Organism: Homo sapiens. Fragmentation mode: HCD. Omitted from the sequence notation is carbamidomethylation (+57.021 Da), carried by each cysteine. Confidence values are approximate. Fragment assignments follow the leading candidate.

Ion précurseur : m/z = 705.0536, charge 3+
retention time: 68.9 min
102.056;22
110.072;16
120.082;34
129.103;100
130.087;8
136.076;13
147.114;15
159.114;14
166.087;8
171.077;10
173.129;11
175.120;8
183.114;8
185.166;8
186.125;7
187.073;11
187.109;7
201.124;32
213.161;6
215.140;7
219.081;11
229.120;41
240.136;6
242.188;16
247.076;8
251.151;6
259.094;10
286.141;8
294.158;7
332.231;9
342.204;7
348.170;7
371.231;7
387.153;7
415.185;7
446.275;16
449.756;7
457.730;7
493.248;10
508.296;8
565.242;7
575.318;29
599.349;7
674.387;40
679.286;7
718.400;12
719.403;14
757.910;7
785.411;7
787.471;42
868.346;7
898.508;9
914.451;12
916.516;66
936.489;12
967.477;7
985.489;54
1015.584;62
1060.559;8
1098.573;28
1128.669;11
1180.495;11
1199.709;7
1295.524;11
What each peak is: 147.114 [y1], 332.231 [y3], 446.275 [y4], 575.318 [y5], 674.387 [y6], 787.471 [y7], 916.516 [y8], 1015.584 [y9], 508.296 [y9^2+], 1128.669 [y10], 1199.709 [y11], 757.910 [y14^2+], 936.489 [y17^2+], 242.188 [b2], 371.231 [b3], 785.411 [b7], 914.451 [b8], 457.730 [b8^2+], 985.489 [b9], 493.248 [b9^2+], 1098.573 [b10], 129.103 [y1-H2O], 130.087 [y1-NH3], 898.508 [y8-H2O], 449.756 [y8-H2O^2+], 967.477 [b9-H2O], 185.166 [int IV-CO], 186.125 [int GK], 187.073 [int GE], 201.124 [int EV-CO], 213.161 [int IV], 229.120 [int EV], 259.094 [int EE], 286.141 [int EVG], 342.204 [int IVE], 387.153 [int GEEA], 415.185 [int EEVG], 102.056 [imm. E]
Proposed peptide: LKEEVGEEAIVELVENGKK (confidence 99%)
Modifications: none; Molecular formula: C92H157N23O33; Precursor mass error: +3.6 ppm; Matched intensity: 74%; Neutral mass: 2112.139 Da